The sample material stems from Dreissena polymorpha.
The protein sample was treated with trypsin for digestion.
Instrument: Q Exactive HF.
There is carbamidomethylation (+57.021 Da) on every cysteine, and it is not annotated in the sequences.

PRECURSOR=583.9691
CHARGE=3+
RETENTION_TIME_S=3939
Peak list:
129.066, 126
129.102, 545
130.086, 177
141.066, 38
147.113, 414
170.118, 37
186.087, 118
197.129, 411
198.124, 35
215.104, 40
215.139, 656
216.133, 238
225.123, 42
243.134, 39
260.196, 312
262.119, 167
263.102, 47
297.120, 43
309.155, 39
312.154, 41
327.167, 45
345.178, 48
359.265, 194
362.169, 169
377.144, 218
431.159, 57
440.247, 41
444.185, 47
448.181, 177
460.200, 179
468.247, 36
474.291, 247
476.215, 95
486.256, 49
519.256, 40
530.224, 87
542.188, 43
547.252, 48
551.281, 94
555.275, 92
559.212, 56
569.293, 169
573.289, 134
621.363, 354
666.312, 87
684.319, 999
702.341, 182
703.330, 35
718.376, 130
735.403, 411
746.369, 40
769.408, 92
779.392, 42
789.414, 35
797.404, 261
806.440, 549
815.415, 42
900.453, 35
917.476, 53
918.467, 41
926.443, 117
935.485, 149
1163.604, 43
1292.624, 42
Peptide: EISKEDLEANFDVIK
Match confidence: 99%
Formula: C77H124N18O28
Error: +1.3 ppm
Bond coverage: 11 of 14
Species: Dreissena polymorpha
Observed mass: 1748.885 Da
Identified fragments:
147.113  y1 +K
260.196  y2 +I
359.265  y3 +V
474.291  y4 +D
621.363  y5 +F
735.403  y6 +N
806.440  y7 +A
935.485  y8 +E
468.247  y8^2+
1163.604  y10 +DL
1292.624  y11 +E
243.134  b2 +EI
815.415  b7
129.102  y1-H2O
130.086  y1-NH3
718.376  y6-NH3
789.414  y7-NH3
917.476  y8-H2O
918.467  y8-NH3
573.289  y10-H2O^2+
225.123  b2-H2O
312.154  b3-H2O
440.247  b4-H2O
569.293  b5-H2O
684.319  b6-H2O
797.404  b7-H2O
926.443  b8-H2O
215.139  a2
186.087  internal AN
198.124  internal SK-H2O
215.104  internal DV
216.133  internal SK
262.119  internal NF
263.102  internal FD
327.167  internal SKE-H2O
345.178  internal SKE
362.169  internal FDV
377.144  internal NFD
448.181  internal ANFD
476.215  internal NFDV
486.256  internal KEDL